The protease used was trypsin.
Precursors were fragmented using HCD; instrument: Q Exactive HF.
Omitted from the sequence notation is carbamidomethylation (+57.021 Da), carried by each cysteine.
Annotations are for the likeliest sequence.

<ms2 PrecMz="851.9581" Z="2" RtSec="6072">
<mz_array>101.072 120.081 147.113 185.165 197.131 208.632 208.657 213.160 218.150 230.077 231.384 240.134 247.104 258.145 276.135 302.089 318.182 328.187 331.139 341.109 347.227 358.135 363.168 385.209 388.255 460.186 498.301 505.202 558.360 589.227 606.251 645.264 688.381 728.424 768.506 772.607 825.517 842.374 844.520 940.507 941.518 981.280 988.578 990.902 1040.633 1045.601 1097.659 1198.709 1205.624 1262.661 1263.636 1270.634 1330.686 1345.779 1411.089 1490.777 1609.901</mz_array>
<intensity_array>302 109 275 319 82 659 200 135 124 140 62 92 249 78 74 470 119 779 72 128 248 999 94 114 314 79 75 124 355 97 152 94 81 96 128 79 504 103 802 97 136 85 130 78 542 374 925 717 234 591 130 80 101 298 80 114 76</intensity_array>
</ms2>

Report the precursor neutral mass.
With 1.00728 as the proton mass, (m/z − 1.00728) × 2 = 1701.902 Da.

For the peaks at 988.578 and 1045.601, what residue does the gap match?
The spacing comes out at 57.023. That corresponds to glycine (G), residue mass 57.021.

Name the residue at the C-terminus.
K, that is, lysine.

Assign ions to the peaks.
147.113 [y1], 185.165 [a2], 213.160 [b2], 218.150 [y2], 328.187 [b3], 388.255 [y4], 498.301 [b5], 558.360 [y6], 688.381 [y14++], 768.506 [y8], 825.517 [y9], 988.578 [y10], 1045.601 [y11], 1205.624 [y12], 1262.661 [y13], 1490.777 [y15]

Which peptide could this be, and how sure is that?
VLDLGCGYGPIGLGIAK
Estimated confidence: strong, 90%

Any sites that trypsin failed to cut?
Missed sites: 0.

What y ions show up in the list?
y1, y2, y4, y6, y8, y9, y10, y11, y12, y13, y14 and y15.